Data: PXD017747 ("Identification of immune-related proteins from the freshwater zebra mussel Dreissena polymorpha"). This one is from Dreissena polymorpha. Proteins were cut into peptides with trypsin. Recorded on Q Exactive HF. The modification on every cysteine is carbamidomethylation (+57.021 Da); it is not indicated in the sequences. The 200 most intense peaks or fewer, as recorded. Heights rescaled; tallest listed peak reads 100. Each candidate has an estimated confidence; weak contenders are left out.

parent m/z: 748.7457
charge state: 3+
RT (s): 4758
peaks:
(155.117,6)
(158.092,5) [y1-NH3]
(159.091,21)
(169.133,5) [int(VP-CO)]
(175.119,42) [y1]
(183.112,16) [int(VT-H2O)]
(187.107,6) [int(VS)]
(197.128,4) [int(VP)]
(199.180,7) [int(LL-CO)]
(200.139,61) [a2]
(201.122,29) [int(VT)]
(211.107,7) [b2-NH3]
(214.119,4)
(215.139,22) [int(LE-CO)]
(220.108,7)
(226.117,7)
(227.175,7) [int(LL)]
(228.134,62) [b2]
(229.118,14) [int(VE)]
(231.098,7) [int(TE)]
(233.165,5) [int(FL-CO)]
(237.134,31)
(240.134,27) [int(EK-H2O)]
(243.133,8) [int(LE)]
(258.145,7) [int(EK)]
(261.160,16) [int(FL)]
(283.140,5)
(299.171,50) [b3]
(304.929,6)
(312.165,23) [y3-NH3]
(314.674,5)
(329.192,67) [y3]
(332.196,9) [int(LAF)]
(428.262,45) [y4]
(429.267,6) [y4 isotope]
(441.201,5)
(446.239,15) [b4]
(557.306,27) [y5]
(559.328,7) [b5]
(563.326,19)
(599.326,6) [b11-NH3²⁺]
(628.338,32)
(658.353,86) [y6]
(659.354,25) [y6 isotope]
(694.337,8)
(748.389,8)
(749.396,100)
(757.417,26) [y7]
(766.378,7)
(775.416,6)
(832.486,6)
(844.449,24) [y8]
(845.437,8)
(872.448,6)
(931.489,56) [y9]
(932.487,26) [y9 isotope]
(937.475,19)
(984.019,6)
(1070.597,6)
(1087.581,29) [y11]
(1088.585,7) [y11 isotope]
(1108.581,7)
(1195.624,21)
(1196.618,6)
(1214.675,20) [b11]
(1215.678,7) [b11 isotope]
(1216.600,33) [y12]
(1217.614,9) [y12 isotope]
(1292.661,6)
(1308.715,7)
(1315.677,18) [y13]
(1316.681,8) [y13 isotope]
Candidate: NLAFLLEKVEGVSSVTEVPGR
Confidence: confident
Also possible: none close
Monoisotopic mass: 2243.2161 Da | Error: -0.4 ppm | Cleavages seen: 16 of 20 | From protein: Exocyst complex component 8 (DPMN_123023, A0A9D4GQI3) | Position in protein: 124-144 | Protein's organism: Dreissena polymorpha | Observed mass: 2243.215 Da | Order taken from the database: N1-L2, L6-K8, P19-G20